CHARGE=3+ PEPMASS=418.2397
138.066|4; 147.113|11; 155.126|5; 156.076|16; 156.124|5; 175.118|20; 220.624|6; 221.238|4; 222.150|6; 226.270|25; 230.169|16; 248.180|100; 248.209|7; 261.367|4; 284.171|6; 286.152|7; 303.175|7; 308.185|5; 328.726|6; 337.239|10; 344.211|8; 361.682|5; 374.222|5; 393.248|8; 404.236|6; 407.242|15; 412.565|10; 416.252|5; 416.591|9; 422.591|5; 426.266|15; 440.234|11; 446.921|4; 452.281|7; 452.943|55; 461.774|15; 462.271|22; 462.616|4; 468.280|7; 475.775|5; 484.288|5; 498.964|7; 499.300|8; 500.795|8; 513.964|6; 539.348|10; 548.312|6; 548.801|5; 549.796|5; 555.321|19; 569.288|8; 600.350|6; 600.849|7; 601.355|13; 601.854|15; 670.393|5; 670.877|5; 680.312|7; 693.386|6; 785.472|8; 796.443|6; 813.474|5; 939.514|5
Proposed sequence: (+229.16)-RGLQEHQR
P(correct): 95%
Theoretical neutral mass: 1251.6999 Da
Share of listed intensity explained: 23%
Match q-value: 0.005
Source protein: Mitochondrial inner membrane protein Mpv17 (MPV17, P39210)
Protein's organism: Homo sapiens
Measured neutral mass: 1251.697 Da
Residues the ladder does not order: R1-G2, L3-Q4
Annotation:
mz,ion
175.12,y1
303.18,y2
440.23,y3
220.62,y3++
569.29,y4
222.15,b2++
813.47,b5
407.24,b5++
475.78,b6++
286.15,y2-NH3
680.31,y5-NH3
426.27,b2-NH3
539.35,b3-NH3
796.44,b5-NH3
412.57,prec-NH3+++
230.17,intact tag

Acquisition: Taxon: Homo sapiens. The sample: strain: SaOS-2; material: osteosarcoma cells; tmt mix: MST4 overexpression and empty vector control, three replicates each. The protease here was trypsin. Peptides were fragmented with HCD and the spectra were recorded on Orbitrap Fusion.